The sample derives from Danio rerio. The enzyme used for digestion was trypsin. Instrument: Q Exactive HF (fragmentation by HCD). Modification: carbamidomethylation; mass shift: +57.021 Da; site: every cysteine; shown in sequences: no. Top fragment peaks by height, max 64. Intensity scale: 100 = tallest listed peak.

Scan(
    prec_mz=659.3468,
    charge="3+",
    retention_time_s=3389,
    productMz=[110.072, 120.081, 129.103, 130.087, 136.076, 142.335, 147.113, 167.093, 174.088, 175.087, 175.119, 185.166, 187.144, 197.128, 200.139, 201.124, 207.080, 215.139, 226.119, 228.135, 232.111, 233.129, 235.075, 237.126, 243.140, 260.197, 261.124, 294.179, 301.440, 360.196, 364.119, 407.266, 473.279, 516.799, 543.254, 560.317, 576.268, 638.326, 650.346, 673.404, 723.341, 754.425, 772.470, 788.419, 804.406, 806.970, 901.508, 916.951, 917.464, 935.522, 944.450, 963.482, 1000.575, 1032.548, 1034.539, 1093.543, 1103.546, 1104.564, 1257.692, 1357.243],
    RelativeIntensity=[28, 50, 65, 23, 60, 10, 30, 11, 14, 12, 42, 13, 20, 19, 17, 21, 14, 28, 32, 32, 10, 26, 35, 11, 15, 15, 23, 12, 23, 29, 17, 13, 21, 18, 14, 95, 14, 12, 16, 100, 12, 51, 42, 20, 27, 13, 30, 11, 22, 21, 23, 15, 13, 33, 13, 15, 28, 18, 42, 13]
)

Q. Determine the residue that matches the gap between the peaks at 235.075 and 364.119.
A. The gap comes to 129.044. The residue that fits is glutamate (E), residue mass 129.043.

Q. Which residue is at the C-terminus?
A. Arginine, i.e. R.

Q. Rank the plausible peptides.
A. M[Oxidation]SELNKPGAPYVLSLANR
Chance of being right: 99%

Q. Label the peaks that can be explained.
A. 136.08 imm(Y), 175.12 y1, 207.08 a2, 226.12 internal PGA, 235.08 b2, 360.20 y3, 364.12 b3, 473.28 y4, 516.80 y9^2, 560.32 y5, 673.40 y6, 772.47 y7, 806.97 y15^2, 935.52 y8, 944.45 b9, 1257.69 y12

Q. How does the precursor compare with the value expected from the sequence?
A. The calculated m/z comes out at 659.3472, for an error of -0.6 ppm.

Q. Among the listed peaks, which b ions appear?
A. b2, b3 and b9.